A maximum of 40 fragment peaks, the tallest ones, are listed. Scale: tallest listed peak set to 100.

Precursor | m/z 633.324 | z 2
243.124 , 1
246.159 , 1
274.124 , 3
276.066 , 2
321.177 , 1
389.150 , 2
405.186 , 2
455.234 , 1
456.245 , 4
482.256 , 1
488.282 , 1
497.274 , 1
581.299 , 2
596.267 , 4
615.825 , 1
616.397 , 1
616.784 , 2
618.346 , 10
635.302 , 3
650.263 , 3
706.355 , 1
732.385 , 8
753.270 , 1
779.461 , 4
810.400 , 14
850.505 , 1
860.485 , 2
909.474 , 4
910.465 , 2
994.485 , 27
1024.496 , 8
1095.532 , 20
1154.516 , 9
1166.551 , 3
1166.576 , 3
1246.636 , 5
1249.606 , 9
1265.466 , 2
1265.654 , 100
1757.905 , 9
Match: VAADVK(+86.04)EYER
Probability: 90%
Modified residues: hydroxyisobutyrylation on K6; Molecular formula: C55H88N14O20; Calculated monoisotopic mass: 1264.6299 Da; Explained intensity: 21%; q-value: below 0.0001; Order not fixed by the main ion series: E7-R10
Fragment ions:
y4: 596.27
y5: 810.40
y6: 909.47
y6^2: 455.23
y7: 1024.50
y8: 1095.53
y9: 1166.58
b5: 456.25

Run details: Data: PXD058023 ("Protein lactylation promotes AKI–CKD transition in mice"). This one is from Mus musculus. enzyme=trypsin. Data acquired on timsTOF Pro. Charge deconvolution was applied to those fragments whose charge was readable.